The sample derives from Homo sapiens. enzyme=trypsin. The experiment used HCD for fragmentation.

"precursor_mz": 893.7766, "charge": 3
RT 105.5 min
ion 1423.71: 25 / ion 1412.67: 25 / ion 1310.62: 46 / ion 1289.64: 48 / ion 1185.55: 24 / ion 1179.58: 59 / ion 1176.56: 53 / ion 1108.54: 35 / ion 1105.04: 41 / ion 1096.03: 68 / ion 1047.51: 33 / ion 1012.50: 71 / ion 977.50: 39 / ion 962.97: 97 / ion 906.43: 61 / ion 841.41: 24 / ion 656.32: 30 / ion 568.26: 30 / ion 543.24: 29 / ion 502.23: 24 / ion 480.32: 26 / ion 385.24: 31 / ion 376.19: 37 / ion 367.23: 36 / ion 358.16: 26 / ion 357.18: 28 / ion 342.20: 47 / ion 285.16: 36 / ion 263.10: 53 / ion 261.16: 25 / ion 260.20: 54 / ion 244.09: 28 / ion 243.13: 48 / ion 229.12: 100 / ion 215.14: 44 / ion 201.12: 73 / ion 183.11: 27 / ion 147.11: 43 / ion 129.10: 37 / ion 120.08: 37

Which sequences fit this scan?
LDLENAVLMQELMAMKEEMAELK (near certain, 99%)

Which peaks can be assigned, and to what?
147.11 -> y1, 260.20 -> y2, 977.50 -> y8, 1108.54 -> y9, 1179.58 -> y10, 1310.62 -> y11, 1423.71 -> y12, 906.43 -> y15 2+, 962.97 -> y16 2+, 1012.50 -> y17 2+, 1105.04 -> y19 2+, 229.12 -> b2, 342.20 -> b3, 656.32 -> b6, 129.10 -> y1-H2O, 1096.03 -> y19-H2O 2+, 568.26 -> b5-NH3, 201.12 -> a2, 215.14 -> LE-CO internal, 243.13 -> LE internal, 244.09 -> EN internal, 285.16 -> NAV internal, 357.18 -> LEN internal, 358.16 -> DLE internal, 502.23 -> LMQE internal
Further peaks fit a co-eluting peptide: GLITLIEDDALNGAIMK [z=2] - 385.24 -> b4, 1047.51 -> y10, 1176.56 -> y11, 1289.64 -> y12